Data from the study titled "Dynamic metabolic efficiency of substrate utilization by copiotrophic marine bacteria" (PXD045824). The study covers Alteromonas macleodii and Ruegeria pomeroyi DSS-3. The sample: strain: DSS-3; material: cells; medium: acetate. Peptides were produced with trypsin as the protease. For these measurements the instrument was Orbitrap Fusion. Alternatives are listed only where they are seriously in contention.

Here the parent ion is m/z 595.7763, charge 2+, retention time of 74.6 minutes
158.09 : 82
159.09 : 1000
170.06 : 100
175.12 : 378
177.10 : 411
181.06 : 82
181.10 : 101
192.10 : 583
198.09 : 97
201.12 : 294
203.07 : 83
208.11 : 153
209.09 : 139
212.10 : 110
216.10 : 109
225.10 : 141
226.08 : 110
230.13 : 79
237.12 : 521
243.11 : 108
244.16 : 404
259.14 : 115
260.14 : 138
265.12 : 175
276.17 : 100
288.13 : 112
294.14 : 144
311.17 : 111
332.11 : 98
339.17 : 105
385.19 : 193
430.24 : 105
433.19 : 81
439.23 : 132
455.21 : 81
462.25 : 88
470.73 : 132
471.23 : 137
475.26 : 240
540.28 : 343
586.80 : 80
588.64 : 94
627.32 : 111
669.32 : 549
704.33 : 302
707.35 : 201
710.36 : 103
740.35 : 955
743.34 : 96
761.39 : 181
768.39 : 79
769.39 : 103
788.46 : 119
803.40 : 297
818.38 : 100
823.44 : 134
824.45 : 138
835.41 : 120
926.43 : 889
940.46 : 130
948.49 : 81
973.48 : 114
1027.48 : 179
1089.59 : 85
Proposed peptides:
1. YTWAETYTR - 99%
Molecular formula: C55H75N13O17
Cleavages seen: 8 of 8
Protein: 3-methylmercaptopropionyl-CoA ligase (SPO0677, Q5LVM3)
Organism: Ruegeria pomeroyi
Order not shown by the fragments: none
Assigned peaks: Imm-W = 159.09 | y6 = 740.35 | y7 = 926.43 | y5 = 669.32 | a2 = 237.12 | y1 = 175.12 | y4 = 540.28 | y8 = 1027.48 | b2 = 265.12 | int. TW-CO = 260.14 | y3 = 439.23 | y2-NH3 = 259.14 | int. TW = 288.13 | y2 = 276.17 | y1-NH3 = 158.09 | b3-H2O = 433.19 | y7-NH3++ = 455.21
Likely also present: QPGFVAAGLHVNDAQTR, 3+, precursor 594.31. Ions: y4 = 475.26 | y6 = 704.33 | y7 = 803.40 | y8 = 940.46